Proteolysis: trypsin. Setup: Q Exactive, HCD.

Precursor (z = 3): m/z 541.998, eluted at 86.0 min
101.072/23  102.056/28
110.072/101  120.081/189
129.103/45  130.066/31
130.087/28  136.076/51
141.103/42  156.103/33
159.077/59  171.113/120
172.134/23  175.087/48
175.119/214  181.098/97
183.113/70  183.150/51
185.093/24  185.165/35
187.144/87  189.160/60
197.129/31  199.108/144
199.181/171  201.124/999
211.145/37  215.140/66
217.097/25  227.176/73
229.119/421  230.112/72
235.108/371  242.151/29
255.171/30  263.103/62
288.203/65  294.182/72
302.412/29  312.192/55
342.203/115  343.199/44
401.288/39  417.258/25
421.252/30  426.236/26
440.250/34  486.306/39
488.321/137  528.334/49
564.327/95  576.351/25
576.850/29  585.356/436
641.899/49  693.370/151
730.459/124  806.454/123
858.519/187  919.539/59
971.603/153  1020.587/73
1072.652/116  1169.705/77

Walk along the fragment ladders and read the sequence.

With m/z 541.998 and charge 3+, the precursor has a neutral mass of 1622.972 Da.

y ions: C-terminus first, starting mass water plus a proton (19.018):
y1 175.119: +156.101 = R
y2 288.203: +113.084 = L/I
y3 401.288: +113.085 = L/I
y4 488.321: +87.033 = S
y? 730.459: +242.138 = possibly E + L/I, or K + N
y? 858.519: +128.060 = Q
y? 971.603: +113.084 = L/I
y? 1072.652: +101.049 = T
y? 1169.705: +97.053 = P
What is left from the last y ion to MH+: 454.27 = an unassigned stretch

We read the b series from the N-terminus, starting from a proton (1.007):
b2 229.119: +228.112 = possibly D + L/I, or E + V, or M + P
b3 342.203: +113.084 = L/I

Given the precursor mass, the b ion at 342.203 and the y ion at 1169.705 break bonds that are 113.08 apart: L/I

These singly charged ions give only part of the sequence: (228.112 Da)LLPTLQ(242.138 Da)SLLR. L stands for leucine or isoleucine, which have the same mass.

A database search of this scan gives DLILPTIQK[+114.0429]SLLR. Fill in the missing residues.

Gap 228.112 -> DL (228.111)
Gap 242.138 -> K[+114.0429] (242.138)
Total: 1622.972 Da calculated, 1622.972 Da from the precursor.

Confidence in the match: 0.99
Interpreted peaks: 175.119 y1, 288.203 y2, 401.288 y3, 488.321 y4, 730.459 y5, 858.519 y6, 971.603 y7, 486.306 y7++, 1072.652 y8, 1169.705 y9, 585.356 y9++, 641.899 y10++, 229.119 b2, 342.203 b3, 421.252 y6-NH3++, 576.351 y9-H2O++, 201.124 a2, 171.113 internal PT-CO, 181.098 internal PT-H2O, 183.150 internal LP-CO, 187.144 internal TI-CO, 197.129 internal TI-H2O, 199.108 internal PT, 199.181 internal LI-CO, 211.145 internal LP, 215.140 internal TI, 227.176 internal LI, 242.151 internal IQ, 294.182 internal LPT-H2O, 312.192 internal LPT, 343.199 internal TIQ, 440.250 internal PTIQ, 101.072 immonium Q, 576.850 y9-H2O++ isotope